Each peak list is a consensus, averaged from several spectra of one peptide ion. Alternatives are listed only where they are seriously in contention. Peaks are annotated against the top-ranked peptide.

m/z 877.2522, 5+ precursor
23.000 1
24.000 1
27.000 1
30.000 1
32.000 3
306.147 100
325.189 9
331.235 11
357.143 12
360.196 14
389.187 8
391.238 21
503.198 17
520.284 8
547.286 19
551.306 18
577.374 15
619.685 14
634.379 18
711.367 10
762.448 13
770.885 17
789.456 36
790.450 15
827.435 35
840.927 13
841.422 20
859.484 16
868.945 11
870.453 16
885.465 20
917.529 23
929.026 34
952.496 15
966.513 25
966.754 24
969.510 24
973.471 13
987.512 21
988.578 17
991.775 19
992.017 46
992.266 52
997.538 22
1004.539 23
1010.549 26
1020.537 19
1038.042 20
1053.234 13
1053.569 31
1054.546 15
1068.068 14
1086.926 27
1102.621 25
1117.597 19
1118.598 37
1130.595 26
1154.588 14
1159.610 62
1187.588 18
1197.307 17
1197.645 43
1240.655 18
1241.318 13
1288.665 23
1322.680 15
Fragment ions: 331.235: y(3)+ +ALK, 577.374: y(5)+ +FV, 789.456: y(7)+ +PD, 988.578: y(9)+ +AK, 929.026: y(17)++, 619.685: y(17)+++, 1010.549: y(18)++ +Y, 1068.068: y(19)++ +D, 1117.597: y(20)++ +V, 1053.234: y(27)+++, 1086.926: y(28)+++ +T, 1130.595: y(29)+++ +M, 1159.610: y(30)+++ +S, 1197.307: y(31)+++ +L, 306.147: b(3)+ +YAA, 520.284: b(5)+ +LT, 790.450: y(7)+ isotope, 1053.569: y(27)+++ isotope, 1197.645: y(31)+++ isotope
Ranked matches: {"YAALTGSELSMTFNFHHLKVDYPGGEKWTLAKPDFVALK": 0.90}
Modified residues: none
Molecular formula: C205H305N49O56S
Calculated monoisotopic mass: 4381.2246 Da
Taxon: Escherichia coli

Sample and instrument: Derived from Escherichia coli. MS2 fragmentation method: HCD.